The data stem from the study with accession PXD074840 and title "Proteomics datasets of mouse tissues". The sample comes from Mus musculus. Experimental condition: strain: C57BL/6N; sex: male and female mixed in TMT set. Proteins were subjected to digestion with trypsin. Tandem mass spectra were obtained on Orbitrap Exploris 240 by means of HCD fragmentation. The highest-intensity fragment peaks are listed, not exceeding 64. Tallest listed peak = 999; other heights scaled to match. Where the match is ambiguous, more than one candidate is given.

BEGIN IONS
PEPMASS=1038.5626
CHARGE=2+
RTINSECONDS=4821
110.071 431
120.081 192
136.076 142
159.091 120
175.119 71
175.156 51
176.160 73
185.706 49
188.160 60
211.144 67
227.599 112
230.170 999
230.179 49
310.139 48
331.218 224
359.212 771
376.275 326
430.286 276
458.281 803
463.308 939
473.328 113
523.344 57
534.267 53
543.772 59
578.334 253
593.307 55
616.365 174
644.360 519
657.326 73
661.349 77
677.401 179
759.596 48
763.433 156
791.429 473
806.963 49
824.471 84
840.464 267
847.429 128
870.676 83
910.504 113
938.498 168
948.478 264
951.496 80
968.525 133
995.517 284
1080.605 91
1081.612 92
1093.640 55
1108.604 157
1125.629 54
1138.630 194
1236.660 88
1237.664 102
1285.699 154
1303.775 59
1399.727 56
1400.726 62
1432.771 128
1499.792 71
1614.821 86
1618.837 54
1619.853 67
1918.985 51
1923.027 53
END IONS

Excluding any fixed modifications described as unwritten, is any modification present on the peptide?
Yes, a TMT 6/10/11-plex tag on the N-terminus and a TMT 6/10/11-plex tag on K13.

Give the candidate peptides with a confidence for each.
* (+229.16)-EVWFFGLQYVDSK(+229.16) (prob. 0.99)

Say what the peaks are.
376.275,y1
463.308,y2
578.334,y3
677.401,y4
840.464,y5
968.525,y6
1081.612,y7
1138.630,y8
1285.699,y9
1432.771,y10
1618.837,y11
359.212,b1
458.281,b2
644.360,b3
791.429,b4
938.498,b5
995.517,b6
1108.604,b7
1236.660,b8
1399.727,b9
951.496,y6-NH3
331.218,a1
430.286,a2
616.365,a3
763.433,a4
910.504,a5
1080.605,a7
120.081,immonium F
136.076,immonium Y
159.091,immonium W
230.170,whole tag
1237.664,b8 13C
1400.726,b9 13C
1619.853,y11 13C